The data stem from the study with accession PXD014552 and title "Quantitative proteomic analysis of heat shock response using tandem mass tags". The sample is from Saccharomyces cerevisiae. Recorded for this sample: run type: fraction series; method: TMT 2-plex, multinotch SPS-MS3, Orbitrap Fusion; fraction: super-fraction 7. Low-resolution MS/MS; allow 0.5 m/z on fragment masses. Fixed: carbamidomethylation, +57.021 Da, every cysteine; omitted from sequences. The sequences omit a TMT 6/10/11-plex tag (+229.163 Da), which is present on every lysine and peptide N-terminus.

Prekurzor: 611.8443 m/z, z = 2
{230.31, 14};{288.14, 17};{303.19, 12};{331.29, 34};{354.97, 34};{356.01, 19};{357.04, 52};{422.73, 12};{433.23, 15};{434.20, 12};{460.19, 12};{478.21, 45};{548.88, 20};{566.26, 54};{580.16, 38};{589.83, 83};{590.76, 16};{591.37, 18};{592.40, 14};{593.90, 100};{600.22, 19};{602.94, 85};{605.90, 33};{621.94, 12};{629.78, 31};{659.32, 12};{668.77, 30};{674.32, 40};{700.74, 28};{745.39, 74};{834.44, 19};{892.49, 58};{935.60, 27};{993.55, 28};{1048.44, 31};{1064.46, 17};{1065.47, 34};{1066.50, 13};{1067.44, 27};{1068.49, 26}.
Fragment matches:
y2+ +IR 288.14
y6+ 745.39
y7+ +F 892.49
b1+ +T 331.29
b2+ +F 478.21
b4+ +PV 674.32
b5+ +C 834.44
b6+ +T 935.60
b7+ +I 1048.44
b2-H2O+ 460.19
a1+ 303.19
parent-H2O++ 602.94
Ranked matches:
* TFPVCTIR (99%)
Chemical formula: C52[13C]4H92N13[15N]O14S
Error: -0.2 ppm
Backbone bonds with an ion: 6 of 7
Source protein: Ubiquitin-activating enzyme E1-like (UBA2, P52488)
Location: 173-180
Organism: Saccharomyces cerevisiae
Order not shown by the fragments: P3-V4